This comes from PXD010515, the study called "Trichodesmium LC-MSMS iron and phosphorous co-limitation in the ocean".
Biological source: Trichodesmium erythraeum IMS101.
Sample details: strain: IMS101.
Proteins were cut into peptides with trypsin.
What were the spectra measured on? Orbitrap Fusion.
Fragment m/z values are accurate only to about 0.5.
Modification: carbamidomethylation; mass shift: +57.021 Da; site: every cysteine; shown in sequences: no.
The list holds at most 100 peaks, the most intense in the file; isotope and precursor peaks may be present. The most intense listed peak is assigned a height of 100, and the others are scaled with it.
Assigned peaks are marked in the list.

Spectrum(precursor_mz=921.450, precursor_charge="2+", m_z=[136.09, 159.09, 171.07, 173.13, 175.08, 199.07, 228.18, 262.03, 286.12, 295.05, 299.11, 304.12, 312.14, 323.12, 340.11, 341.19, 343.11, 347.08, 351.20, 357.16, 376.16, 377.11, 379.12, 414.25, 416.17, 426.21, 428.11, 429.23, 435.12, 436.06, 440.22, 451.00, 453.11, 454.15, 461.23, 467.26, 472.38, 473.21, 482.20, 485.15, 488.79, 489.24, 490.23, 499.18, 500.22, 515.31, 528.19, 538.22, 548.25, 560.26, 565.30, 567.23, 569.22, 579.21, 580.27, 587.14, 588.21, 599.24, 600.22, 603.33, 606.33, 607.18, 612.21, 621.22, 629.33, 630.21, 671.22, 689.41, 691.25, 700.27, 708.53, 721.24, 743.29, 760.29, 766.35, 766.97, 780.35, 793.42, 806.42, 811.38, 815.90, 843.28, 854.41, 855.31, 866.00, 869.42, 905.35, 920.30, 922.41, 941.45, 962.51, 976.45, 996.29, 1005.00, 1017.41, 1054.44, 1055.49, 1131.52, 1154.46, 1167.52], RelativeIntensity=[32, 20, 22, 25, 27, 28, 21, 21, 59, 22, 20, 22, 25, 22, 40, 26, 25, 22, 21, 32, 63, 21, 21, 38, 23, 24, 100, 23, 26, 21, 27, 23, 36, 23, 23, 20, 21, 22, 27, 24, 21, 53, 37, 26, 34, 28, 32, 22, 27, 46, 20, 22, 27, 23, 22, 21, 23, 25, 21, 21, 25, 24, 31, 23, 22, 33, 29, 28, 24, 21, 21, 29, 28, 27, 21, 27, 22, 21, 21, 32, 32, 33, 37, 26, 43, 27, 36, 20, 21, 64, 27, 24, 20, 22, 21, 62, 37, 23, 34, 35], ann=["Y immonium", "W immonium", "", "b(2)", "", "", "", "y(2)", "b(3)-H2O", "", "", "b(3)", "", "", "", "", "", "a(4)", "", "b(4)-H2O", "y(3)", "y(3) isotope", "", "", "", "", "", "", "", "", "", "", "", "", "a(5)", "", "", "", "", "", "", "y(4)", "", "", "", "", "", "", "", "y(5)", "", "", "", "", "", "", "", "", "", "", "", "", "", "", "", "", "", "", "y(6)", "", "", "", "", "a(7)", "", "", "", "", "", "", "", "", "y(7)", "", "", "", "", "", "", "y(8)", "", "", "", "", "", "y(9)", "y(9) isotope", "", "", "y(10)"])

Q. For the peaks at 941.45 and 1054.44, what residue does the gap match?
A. Here the gap is 112.99, a match for leucine or isoleucine (L/I) with its residue mass of 113.08.

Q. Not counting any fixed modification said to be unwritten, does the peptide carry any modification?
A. No modifications to list.

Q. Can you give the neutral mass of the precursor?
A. 1840.885 Da, which is the difference m/z − 1.00728 multiplied by 2.

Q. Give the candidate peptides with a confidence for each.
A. ATMANWLLSYMAINDK (confident)

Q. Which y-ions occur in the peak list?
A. y2, y3, y4, y5, y6, y7, y8, y9 and y10.